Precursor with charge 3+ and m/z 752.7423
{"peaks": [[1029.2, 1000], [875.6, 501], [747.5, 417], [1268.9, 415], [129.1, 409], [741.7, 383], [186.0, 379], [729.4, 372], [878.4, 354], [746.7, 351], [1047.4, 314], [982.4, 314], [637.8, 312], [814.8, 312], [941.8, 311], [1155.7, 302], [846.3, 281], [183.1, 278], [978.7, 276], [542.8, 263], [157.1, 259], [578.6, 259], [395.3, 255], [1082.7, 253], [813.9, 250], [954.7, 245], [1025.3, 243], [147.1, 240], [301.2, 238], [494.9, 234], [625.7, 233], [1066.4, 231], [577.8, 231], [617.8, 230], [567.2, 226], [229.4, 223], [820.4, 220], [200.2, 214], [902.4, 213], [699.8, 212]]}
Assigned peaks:
- 129.1: y1-H2O
- 147.1: y1
- 183.1: b2-NH3
- 200.2: b2
- 301.2: b3
- 494.9: y8 2+
- 578.6: b10 2+
- 729.4: y12 2+ or y18 3+
- 747.5: y6
- 820.4: b14 2+
- 875.6: y7
- 978.7: y16 2+
- 982.4: b17-H2O 2+
- 1029.2: y17 2+
- 1155.7: b10
- 1268.9: b11
Best hit: AQTEVDRLLEILKEVENEK
Assignment confidence: 0.99
Chemical formula: C97H166N26O35 | Explained intensity: 46% | Backbone bonds with an ion: 8 of 18 | Protein's organism: Mus musculus

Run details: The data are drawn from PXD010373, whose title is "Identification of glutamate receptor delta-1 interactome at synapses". Sample source (organism): Mus musculus. The sample: strain: Swiss; material: brain synaptic membrane fraction; time: postnatal day 15; extract: immunoprecipitation, on-bead tryptic digest. The proteins had been digested by trypsin. Acquired on Orbitrap Fusion Lumos with HCD. Fragments were measured at unit resolution, so match them within 0.5 m/z.